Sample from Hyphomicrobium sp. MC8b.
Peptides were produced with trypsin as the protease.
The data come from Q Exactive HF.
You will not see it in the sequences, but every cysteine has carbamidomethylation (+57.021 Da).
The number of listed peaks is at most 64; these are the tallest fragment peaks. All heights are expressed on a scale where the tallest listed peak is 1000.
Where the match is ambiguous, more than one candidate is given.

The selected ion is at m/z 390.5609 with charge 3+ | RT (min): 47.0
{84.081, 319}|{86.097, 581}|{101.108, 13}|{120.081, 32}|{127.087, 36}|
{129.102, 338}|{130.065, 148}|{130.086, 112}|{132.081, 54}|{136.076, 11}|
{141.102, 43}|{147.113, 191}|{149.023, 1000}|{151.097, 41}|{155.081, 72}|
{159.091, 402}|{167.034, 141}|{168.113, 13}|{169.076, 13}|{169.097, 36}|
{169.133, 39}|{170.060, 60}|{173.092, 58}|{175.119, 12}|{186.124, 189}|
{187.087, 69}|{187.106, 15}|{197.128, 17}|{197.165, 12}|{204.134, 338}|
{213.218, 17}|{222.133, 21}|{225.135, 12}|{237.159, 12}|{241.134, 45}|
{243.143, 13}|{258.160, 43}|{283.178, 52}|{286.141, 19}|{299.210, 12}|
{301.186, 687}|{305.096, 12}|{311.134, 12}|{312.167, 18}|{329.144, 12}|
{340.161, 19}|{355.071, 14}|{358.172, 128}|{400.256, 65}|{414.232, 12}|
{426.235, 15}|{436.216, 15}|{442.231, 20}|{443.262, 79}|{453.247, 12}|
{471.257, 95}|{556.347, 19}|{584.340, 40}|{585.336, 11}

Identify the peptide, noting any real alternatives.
{"GKGDILWVPGK": "confident, 99%"}

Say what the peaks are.
Imm-K-NH3 (84.081), Imm-L/I (86.097), Imm-K (101.108), int(PG-CO) (127.087), y1-H2O (129.102), y1-NH3 (130.086), y1 (147.113), y3²⁺ (151.097), int(PG) (155.081), Imm-W (159.091), b2-H2O (168.113), b2-NH3 (169.097), int(VP-CO) (169.133), b2 (186.124), y2-NH3 (187.106), int(VP) (197.128), y2 (204.134), b3-H2O (225.135), b3 (243.143), y3-H2O (283.178), int(GDI) (286.141), y3 (301.186), b4-H2O (340.161), b4 (358.172), y4 (400.256), int(KGDI) (414.232), a5 (443.262), b5-H2O (453.247), b5 (471.257), a6 (556.347), b6 (584.340), prec²⁺ (585.336)